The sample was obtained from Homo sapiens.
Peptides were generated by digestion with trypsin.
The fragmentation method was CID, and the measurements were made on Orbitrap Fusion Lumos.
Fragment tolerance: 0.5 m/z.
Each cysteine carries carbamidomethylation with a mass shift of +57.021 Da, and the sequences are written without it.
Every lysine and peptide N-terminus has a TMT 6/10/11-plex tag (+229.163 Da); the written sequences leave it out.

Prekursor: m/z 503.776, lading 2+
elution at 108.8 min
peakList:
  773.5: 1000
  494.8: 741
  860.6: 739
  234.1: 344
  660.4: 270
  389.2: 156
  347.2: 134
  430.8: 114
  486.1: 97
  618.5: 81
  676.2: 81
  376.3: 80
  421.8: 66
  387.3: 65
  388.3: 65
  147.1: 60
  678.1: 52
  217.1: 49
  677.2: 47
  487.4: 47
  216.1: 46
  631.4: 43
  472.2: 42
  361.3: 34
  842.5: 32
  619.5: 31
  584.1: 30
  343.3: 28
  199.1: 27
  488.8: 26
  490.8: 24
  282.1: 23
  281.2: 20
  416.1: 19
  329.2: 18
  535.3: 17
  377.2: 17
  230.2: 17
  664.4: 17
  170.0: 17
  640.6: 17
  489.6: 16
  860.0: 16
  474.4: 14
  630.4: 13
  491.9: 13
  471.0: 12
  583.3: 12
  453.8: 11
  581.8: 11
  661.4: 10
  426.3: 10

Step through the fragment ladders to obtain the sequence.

Charge 2+ and m/z 503.776 put the neutral mass of the precursor at 1005.537 Da.

y series, C-terminal residue first, counted from water plus a proton (19.018):
y1 147.1: +128.1 = Q
y2 234.1: +87.0 = S
y3 347.2: +113.1 = L/I
Interval from the last y ion to the full peptide (MH+): 659.3 = a stretch that the mass alone does not identify

From the N-terminus, the b series, with one proton (1.007) as its origin:
b1 343.3: +342.3 = L/I with the terminal +229.16
b2 472.2: +128.9 = E
b4 660.4: +188.2 = a gap that fits G + M, or S + T (order open)
b5 773.5: +113.1 = L/I
b6 860.6: +87.1 = S
Step from the final b ion to the whole peptide (MH+ - H2O): 127.9 = Q

That gives LE(188.2 Da)LSQ; these steps do not settle the rest. Leu and Ile weigh the same, so both are written L.

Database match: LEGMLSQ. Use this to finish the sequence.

188.2 Da is GM, whose residues add up to 188.062.
The peptide's calculated mass is 1005.537 Da.

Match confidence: strong
Close rivals: IEGMISQ [very weak]
Annotation (first sequence): 147.1: y1, 234.1: y2, 347.2: y3, 343.3: b1, 472.2: b2, 660.4: b4, 773.5: b5, 860.6: b6, 216.1: y2-H2O, 217.1: y2-NH3, 842.5: b6-H2O, 494.8: precursor-H2O++, 661.4: b4 13C